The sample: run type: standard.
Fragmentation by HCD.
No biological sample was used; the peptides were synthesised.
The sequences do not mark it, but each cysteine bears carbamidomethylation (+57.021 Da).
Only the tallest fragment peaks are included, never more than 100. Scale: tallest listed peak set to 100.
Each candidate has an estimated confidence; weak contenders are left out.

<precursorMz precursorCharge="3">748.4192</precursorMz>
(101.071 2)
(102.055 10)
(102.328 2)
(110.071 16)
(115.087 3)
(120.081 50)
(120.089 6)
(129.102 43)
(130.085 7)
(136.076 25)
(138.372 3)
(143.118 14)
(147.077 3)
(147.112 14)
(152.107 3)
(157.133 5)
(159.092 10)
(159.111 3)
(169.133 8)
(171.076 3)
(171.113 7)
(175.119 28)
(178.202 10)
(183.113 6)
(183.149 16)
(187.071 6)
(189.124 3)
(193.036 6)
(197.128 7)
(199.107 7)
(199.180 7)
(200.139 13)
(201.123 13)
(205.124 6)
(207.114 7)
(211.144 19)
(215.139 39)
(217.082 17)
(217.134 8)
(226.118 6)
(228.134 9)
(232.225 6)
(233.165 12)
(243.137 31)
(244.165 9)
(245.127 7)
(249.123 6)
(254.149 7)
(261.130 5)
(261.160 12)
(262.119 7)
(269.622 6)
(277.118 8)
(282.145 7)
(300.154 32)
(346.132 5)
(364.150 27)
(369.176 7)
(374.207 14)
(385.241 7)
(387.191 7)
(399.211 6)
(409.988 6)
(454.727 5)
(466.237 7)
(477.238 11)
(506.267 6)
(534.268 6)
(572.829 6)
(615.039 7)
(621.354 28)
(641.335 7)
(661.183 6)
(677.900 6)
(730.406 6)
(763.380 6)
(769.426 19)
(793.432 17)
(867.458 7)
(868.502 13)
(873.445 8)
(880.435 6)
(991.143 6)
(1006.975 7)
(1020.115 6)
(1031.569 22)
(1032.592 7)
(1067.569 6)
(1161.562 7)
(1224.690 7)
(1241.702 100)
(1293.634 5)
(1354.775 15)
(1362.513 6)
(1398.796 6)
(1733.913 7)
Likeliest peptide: LEGISEFLLPLYVKEIHSR
Assignment confidence: near certain
Other possibilities: none found
Modifications: none; Precursor mass error: -0.2 ppm; Share of listed intensity explained: 63%; Bonds covered: 11 of 18; Order taken from the database: L1-E2, I4-L8, E15-I16, H17-S18
Explained peaks: 102.055: Imm-E, 110.071: Imm-H, 120.081: Imm-F, 136.076: Imm-Y, 143.118: int(GI-CO), 171.113: int(GI), 175.119: y1, 183.113: int(IS-H2O), 183.149: int(LP-CO), 187.071: int(EG), 201.123: int(IS), 211.144: int(LP), 215.139: a2, 217.082: int(SE), 233.165: int(FL-CO), 243.137: b2, 245.127: y2-NH3, 249.123: int(EF-CO), 261.160: int(FL), 277.118: int(EF), 282.145: b3-H2O, 300.154: b3, 364.150: int(SEF), 374.207: int(PLY), 399.211: y3, 477.238: int(ISEF), 572.829: y9(2+), 621.354: y10(2+), 641.335: y5, 677.900: y11(2+), 769.426: y6, 793.432: b14-NH3(2+), 868.502: y7, 1031.569: y8, 1224.690: y10-NH3, 1241.702: y10, 1354.775: y11